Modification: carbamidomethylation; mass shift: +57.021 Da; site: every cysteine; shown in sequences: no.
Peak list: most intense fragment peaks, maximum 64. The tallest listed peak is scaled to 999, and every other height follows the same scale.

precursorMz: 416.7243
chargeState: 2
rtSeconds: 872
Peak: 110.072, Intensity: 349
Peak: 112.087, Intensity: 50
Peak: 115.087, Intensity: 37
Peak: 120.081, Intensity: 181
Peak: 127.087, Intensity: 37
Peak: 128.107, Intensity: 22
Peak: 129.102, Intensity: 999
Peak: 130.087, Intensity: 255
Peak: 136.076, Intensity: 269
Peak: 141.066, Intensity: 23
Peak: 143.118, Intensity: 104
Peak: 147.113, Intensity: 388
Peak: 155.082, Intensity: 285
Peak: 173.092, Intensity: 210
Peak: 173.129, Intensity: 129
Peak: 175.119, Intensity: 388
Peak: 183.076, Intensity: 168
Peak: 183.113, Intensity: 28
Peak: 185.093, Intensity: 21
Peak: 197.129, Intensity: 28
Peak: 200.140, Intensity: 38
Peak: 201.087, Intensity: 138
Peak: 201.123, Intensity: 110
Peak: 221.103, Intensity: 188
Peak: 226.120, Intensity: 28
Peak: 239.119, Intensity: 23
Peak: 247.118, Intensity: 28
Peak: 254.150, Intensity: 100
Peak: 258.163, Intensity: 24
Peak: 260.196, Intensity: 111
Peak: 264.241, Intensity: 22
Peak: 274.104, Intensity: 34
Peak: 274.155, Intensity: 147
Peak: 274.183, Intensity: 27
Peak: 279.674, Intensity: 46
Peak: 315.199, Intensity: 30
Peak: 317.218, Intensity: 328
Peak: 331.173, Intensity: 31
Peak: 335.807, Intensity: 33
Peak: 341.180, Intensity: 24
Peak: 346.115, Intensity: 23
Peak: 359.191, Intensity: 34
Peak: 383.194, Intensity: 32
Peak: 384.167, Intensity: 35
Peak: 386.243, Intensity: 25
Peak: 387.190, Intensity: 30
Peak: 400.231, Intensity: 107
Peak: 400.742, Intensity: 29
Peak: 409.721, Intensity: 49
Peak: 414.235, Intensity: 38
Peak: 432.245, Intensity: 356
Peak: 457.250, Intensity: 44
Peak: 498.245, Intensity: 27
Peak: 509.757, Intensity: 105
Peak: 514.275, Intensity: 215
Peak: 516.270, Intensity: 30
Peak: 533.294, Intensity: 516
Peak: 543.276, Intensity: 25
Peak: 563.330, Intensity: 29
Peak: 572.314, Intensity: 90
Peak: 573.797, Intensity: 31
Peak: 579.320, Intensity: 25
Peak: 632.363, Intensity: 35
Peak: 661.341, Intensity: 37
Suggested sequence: EAVTDGLK (firm, 99%)
Theoretical neutral mass: 831.4338 Da
Share of listed intensity explained: 49%
Bonds covered: 6 of 7
Protein: DNA repair protein RAD52 homolog (RAD52, P43351)
Position in protein: 145-152
Fragment assignments: 147.11 [y1 +K], 260.20 [y2 +L], 317.22 [y3 +G], 432.25 [y4 +D], 533.29 [y5 +T], 632.36 [y6 +V], 201.09 [b2 +EA], 129.10 [y1-H2O], 130.09 [y1-NH3], 414.24 [y4-H2O], 516.27 [y5-NH3], 183.08 [b2-H2O], 383.19 [b4-H2O], 173.09 [a2], 274.10 [int. TDG], 387.19 [int. AVTD]

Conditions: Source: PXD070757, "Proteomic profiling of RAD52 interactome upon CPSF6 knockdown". Sample species: Homo sapiens. Sample details: strain: HEK293T; material: cells; genotype: control shRNA; treatment: RAD52-FLAG bait; extract: anti-FLAG immunoprecipitation. The digesting enzyme was trypsin. Recorded with HCD fragmentation (instrument: Q Exactive).